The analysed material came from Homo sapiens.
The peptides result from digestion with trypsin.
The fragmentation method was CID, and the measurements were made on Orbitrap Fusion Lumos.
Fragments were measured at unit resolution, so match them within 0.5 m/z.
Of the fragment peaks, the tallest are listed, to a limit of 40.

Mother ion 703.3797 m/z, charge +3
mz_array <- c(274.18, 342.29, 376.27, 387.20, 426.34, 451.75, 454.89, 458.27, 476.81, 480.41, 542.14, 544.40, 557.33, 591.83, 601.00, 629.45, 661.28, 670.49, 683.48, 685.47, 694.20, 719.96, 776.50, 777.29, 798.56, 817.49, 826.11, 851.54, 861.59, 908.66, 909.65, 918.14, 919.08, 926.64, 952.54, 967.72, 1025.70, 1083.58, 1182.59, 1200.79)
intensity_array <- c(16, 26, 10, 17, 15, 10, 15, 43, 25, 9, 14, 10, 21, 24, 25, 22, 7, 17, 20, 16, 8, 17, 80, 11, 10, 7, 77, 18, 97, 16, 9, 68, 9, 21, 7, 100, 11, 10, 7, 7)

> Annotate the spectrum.
274.18 = y2 +VR, 387.20 = y3 +L, 458.27 = y4 +A, 557.33 = y5 +V, 670.49 = y6 +L, 798.56 = y7 +Q, 926.64 = y8 +Q, 1025.70 = y9 +V, 661.28 = b4, 952.54 = b7 +SM[Oxidation]G, 476.81 = b7++, 1083.58 = b8 +M, 542.14 = b8++, 1182.59 = b9 +V, 591.83 = b9++, 719.96 = b11++ +QQ, 776.50 = b12++ +L, 826.11 = b13++ +V, 861.59 = b14++ +A, 918.14 = b15++ +L, 967.72 = b16++ +V

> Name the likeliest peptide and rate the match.
[TMT6plex]-GTLC[Carbamidomethyl]SM[Oxidation]GMVQQLVALVR
Confidence: good, 95%

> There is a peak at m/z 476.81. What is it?
The ion at m/z 476.81 is b7++, corresponding to the first 7 residues (GTLCSMG), charge 2+.

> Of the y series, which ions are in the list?
y2, y3, y4, y5, y6, y7, y8 and y9.

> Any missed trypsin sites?
Zero.

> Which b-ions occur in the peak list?
b4, b7, b8, b9, b11, b12, b13, b14, b15 and b16.